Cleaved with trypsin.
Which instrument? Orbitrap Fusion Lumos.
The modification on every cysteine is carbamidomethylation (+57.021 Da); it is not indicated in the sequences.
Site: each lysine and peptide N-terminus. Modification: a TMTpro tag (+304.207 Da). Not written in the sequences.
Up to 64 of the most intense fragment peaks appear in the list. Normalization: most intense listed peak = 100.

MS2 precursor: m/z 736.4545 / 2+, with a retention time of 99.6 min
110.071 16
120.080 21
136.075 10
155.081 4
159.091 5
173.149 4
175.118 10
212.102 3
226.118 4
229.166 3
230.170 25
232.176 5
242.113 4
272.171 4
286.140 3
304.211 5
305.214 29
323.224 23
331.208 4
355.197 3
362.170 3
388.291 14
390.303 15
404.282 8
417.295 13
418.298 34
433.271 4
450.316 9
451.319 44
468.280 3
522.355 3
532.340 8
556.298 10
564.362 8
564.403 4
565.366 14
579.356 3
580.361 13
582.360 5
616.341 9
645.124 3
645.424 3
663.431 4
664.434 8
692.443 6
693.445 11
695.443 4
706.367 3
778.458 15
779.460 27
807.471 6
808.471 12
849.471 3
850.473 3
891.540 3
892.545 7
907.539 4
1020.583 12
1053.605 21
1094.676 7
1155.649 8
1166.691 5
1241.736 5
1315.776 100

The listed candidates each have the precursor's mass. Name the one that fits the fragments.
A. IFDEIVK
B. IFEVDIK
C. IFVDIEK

C = IFVDIEK. Matched fragment ions of the b and y series: 4 for A, 5 for B and 10 for C.

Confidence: firm, 99%
Assignments:
y1+ +K	451.319
y2+ +E	580.361
y3+ +I	693.445
y4+ +D	808.471
y5+ +V	907.539
b1+ +I	418.298
b2+ +F	565.366
b3+ +V	664.434
b4+ +D	779.460
b5+ +I	892.545
a1+	390.303
int(FVD)	362.170
imm(F)	120.080
intact tag	305.214